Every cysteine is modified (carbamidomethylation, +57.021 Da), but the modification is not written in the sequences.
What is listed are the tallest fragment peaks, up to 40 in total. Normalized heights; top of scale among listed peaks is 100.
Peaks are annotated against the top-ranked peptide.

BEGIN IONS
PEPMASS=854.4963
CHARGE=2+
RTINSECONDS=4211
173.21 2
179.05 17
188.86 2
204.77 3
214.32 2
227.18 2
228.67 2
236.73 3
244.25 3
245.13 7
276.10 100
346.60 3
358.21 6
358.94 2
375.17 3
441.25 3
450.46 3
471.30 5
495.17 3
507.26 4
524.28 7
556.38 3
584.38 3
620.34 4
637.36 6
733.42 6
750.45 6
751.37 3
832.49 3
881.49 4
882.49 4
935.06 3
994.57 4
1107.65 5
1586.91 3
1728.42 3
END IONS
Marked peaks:
y1 +C 179.05
y2 +P 276.10
y3 +V 375.17
b2 +LL 227.18
b4 +PF 471.30
b5 +I 584.38
b10 994.57
b11 +I 1107.65
a5 556.38
PF internal 245.13
LPF internal 358.21
PANAGI internal 524.28
Candidate sequences: {"LLPFIPANAGILLVPC": "99%"}
Modifications: only the fixed ones | Monoisotopic mass: 1706.9793 Da | Error: -0.8 ppm | Intensity explained: 67% | Bond coverage: 8 of 15 | Precursor neutral mass: 1706.978 Da

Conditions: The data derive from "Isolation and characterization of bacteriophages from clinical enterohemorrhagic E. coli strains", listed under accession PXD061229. The sample: organism: Escherichia phage; strain: phi315; material: CsCl-purified phage particles; shiga toxin gene: absent. The sample was digested using trypsin. Spectra were acquired by HCD fragmentation; the instrument was Orbitrap Fusion Lumos.